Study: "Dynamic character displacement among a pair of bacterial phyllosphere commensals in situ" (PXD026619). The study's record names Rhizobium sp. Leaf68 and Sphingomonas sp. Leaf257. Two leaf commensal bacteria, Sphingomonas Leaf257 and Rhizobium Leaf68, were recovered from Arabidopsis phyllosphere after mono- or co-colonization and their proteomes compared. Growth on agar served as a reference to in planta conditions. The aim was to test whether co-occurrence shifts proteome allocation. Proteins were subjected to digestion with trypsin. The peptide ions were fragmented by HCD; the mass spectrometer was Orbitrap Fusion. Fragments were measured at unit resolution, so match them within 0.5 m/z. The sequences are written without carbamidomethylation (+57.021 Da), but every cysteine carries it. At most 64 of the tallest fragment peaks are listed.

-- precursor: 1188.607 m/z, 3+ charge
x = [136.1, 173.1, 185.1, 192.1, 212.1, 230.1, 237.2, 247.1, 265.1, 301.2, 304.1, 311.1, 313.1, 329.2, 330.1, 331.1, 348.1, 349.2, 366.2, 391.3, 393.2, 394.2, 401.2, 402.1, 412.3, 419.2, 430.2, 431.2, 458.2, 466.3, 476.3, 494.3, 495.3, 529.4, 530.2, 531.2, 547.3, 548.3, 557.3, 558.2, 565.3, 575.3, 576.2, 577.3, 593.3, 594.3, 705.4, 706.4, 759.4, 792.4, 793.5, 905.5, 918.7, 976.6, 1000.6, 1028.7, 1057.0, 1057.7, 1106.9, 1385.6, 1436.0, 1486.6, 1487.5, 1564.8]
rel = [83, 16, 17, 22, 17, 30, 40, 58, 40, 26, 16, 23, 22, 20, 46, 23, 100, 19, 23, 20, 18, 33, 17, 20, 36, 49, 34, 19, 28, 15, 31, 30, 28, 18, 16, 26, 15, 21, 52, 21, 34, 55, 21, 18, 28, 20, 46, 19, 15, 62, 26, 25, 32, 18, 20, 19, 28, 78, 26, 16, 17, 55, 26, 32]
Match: YTTAGVTTVNSQEVGGYRLGAGLEYAISPNTFVK [very likely, 90%]
Modifications: none
Chemical formula: C159H247N41O52
Bond coverage: 15 of 33
Order not shown by the fragments: Y1-T2, A4-V6, V9-S11, Q12-E13, G16-Y17, R18-Y25, P29-T31, F32-K34
Peak assignments: 393.2 y3; 705.4 y6; 792.4 y7; 905.5 y8; 976.6 y9; 918.7 y17 2+; 1028.7 y19 2+; 1057.0 y20 2+; 1106.9 y21 2+; 1385.6 y26 2+; 1436.0 y27 2+; 1486.6 y28 2+; 265.1 b2; 366.2 b3; 593.3 b6; 548.3 b11 2+; 247.1 b2-H2O; 419.2 b4-H2O; 575.3 b6-H2O; 237.2 a2; 565.3 a6; 476.3 b5-H2O or y4-H2O; 494.3 y4 or b5; 136.1 Y immonium; 576.2 b6-H2O M+1; 706.4 y6 M+1; 793.5 y7 M+1